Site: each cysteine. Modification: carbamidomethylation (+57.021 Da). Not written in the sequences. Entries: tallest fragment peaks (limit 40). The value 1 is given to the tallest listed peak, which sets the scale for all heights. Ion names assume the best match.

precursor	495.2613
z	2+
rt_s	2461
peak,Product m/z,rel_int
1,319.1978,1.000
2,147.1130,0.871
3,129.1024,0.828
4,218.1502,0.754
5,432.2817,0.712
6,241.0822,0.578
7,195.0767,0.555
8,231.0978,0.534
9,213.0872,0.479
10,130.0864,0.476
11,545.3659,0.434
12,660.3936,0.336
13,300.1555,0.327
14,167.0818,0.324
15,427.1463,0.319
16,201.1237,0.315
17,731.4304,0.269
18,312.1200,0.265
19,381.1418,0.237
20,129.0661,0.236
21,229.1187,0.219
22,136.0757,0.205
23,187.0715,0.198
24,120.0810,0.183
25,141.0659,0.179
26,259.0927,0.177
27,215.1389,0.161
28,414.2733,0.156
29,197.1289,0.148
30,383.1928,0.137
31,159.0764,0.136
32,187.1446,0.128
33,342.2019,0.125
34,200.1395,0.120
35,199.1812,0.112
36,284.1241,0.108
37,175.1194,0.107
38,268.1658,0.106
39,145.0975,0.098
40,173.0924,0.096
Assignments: y3 319.20, y1 147.11, y1-H2O 129.10, y2 218.15, y4 432.28, b2-H2O 241.08, a2 231.10, y1-NH3 130.09, y5 545.37, y6 660.39, internal ADI 300.16, b4-H2O 427.15, y2-NH3 201.12, y7 731.43, b3-H2O 312.12, internal DI 229.12, internal AD 187.07, b2 259.09, internal LT 215.14, y4-H2O 414.27, internal LT-H2O 197.13, internal AD-CO 159.08, internal LT-CO 187.14, internal DIL 342.20, y2-H2O 200.14, internal TA-CO 145.10, internal TA 173.09
Best match: EEADILTAK
How sure: 99%
PTMs: none
Intensity explained: 77%
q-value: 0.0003
Source protein: Carbamate kinase (arcC, Q73JT3)
Protein's organism: Treponema denticola
Measured neutral mass: 988.508 Da
Residues the ladder does not order: none

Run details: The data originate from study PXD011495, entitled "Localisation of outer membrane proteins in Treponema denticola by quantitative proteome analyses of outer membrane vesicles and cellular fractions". Species: Treponema denticola ATCC 35405. Sample conditions: strain: ATCC 35405. The peptides result from digestion with trypsin. Tandem mass spectra were obtained on Q Exactive by means of HCD fragmentation.